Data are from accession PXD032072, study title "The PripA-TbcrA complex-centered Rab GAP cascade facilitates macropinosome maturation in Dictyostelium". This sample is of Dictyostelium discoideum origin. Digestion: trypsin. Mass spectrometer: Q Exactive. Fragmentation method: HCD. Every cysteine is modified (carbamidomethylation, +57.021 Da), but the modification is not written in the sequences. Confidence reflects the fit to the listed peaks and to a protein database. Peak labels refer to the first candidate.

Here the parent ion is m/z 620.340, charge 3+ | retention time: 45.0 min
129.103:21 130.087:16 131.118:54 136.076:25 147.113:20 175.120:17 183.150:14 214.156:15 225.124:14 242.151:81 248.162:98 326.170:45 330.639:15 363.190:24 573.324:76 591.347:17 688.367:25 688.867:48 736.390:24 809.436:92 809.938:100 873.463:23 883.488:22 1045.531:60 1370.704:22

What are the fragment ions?
129.103 = y1-H2O, 130.087 = y1-NH3, 136.076 = imm Y, 147.113 = y1, 214.156 = a2, 225.124 = b2-NH3, 242.151 = b2, 248.162 = y2, 326.170 = PLD internal, 363.190 = y3, 573.324 = y5, 688.367 = y12++, 736.390 = y6, 809.436 = y14++, 809.938 = y14++ M+1, 873.463 = y15++

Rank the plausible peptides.
* IQIEGRPDTIYPLDTK	0.99